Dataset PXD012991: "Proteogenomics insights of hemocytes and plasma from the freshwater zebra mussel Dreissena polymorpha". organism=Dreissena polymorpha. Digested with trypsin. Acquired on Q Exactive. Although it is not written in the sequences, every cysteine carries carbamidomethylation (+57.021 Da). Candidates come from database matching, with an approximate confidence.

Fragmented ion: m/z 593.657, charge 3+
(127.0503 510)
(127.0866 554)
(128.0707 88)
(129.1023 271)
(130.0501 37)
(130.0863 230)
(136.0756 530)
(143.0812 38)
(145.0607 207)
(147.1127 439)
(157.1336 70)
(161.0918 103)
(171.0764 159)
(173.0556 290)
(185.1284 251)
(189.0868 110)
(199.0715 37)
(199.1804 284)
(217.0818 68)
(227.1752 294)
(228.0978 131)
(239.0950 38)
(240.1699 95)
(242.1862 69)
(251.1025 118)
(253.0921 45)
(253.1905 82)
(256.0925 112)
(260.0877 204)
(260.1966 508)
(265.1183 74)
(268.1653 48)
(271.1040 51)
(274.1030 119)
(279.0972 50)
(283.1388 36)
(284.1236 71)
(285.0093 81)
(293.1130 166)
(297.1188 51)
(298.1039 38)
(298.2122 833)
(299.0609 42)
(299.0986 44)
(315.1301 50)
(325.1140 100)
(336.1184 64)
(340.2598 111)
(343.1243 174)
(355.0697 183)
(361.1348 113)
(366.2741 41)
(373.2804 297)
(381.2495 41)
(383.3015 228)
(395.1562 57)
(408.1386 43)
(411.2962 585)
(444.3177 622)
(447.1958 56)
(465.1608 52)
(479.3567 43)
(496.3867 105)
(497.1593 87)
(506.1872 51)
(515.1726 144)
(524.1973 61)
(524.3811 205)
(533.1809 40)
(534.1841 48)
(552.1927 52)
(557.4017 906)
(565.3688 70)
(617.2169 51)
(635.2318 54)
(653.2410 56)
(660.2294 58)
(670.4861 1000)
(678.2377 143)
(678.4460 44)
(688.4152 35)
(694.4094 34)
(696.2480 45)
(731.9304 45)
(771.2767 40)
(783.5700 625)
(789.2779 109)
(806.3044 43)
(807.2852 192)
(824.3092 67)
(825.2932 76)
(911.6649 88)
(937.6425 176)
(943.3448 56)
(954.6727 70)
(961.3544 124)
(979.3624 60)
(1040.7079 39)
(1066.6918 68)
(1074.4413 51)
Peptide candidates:
1. GDTSGDYEK[Carbamyl]LLLALIK, 0.90
Mods: carbamylation on K9; Monoisotopic mass: 1777.9462 Da; Backbone bonds with an ion: 13 of 15; Source protein: Annexin (DPMN_098065, A0A9D4R6A9); Protein positions: 311-326; Species: Dreissena polymorpha; Observed mass: 1777.949 Da; Residues the ladder does not order: G1-D2, G5-D6
Labelled peaks:
147.11 y(1)
260.20 y(2)
373.28 y(3)
444.32 y(4)
557.40 y(5)
670.49 y(6)
783.57 y(7)
954.67 y(8)
173.06 b(2)
274.10 b(3)
361.13 b(4)
533.18 b(6)
696.25 b(7)
825.29 b(8)
129.10 y(1)-H2O
130.09 y(1)-NH3
242.19 y(2)-H2O
937.64 y(8)-NH3
1066.69 y(9)-NH3
256.09 b(3)-H2O
343.12 b(4)-H2O
515.17 b(6)-H2O
678.24 b(7)-H2O
807.29 b(8)-H2O
979.36 b(9)-NH3
145.06 a(2)
157.13 internal-LA-CO
161.09 internal-TS-CO
171.08 internal-TS-H2O
185.13 internal-LA
189.09 internal-TS
199.07 internal-DT-H2O
199.18 internal-LL-CO
217.08 internal-DT
227.18 internal-LL
251.10 internal-DY-CO
260.09 internal-SGD
265.12 internal-YE-CO
279.10 internal-DY
293.11 internal-YE
298.21 internal-LLA
336.12 internal-GDY
340.26 internal-LLL
408.14 internal-DYE
411.30 internal-LLLA
465.16 internal-GDYE
136.08 immonium Y